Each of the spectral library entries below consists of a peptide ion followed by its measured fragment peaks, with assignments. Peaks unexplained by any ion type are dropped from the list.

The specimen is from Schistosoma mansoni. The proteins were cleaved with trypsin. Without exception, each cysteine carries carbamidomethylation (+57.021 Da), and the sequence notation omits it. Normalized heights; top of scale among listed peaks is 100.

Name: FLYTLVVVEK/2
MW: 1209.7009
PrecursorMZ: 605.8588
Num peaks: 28
84.044 11 immonium E-H2O
84.081 20 immonium K-NH3
86.097 80 immonium L/I
120.081 75 immonium F
129.102 21 y1-H2O
130.086 6 y1-NH3
136.076 100 immonium Y
147.112 10 y1
197.128 18 int TL-H2O
213.160 3 int LV
215.139 4 int TL
233.165 53 a2
237.124 9 int YT-CO
258.145 10 y2-H2O
261.160 14 b2
265.118 5 int YT
276.155 9 y2
314.208 8 int TLV
360.193 12 int LYT-H2O
375.224 12 y3
378.205 3 int LYT
413.277 4 int TLVV
474.294 11 y4
477.272 5 int YTLV
573.363 11 y5
686.443 10 y6
787.492 15 y7
950.555 29 y8
Match confidence: very high

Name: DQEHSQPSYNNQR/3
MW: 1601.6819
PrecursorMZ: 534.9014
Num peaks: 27
136.076 42 immonium Y
158.093 3 y1-NH3
175.119 20 y1
185.092 4 int PS
244.093 6 b2
249.100 3 int EH-H2O
267.109 12 int EH
286.152 4 y2-NH3
303.178 8 y2
335.147 3 int HSQ-H2O
353.158 3 int HSQ
354.139 3 b6-H2O²⁺
400.197 4 y3-NH3
417.221 17 y3
482.200 13 a4
510.194 8 b4
514.239 7 y4-NH3
531.264 57 y4
579.216 5 b5-H2O
597.228 11 b5
694.327 100 y5
697.290 6 a6
707.277 24 b6-H2O
725.285 31 b6
764.336 4 y6-NH3
781.359 61 y6
878.410 43 y7
Match confidence: very high

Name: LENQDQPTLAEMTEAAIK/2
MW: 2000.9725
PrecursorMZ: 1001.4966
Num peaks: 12
147.113 38 y1
215.139 40 a2
243.135 48 b2
357.176 22 b3
402.271 20 y4
531.312 17 y5
632.359 26 y6
763.410 17 y7
892.442 30 y8
963.482 43 y9
1239.594 25 b11
1274.659 100 y12
Match confidence: very high

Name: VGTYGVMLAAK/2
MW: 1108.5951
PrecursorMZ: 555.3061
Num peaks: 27
84.081 33 immonium K-NH3
86.097 84 immonium L/I
104.053 5 immonium M
129.102 46 a2
130.086 20 y1-NH3
136.076 84 immonium Y
147.113 30 y1
157.097 28 b2
159.076 12 int GT
200.139 4 y2-H2O
201.124 14 y2-NH3
218.150 20 y2
240.134 13 b3-H2O
258.145 12 b3
288.138 7 int GVM
289.187 21 y3
316.170 3 int MLA
320.161 4 int YGV
401.224 5 int GVML
402.272 21 y4
460.222 3 b5-H2O
496.764 4 y10-H2O²⁺
533.311 32 y5
632.381 20 y6
689.402 100 y7
852.465 39 y8
1010.534 30 y10
Match confidence: very high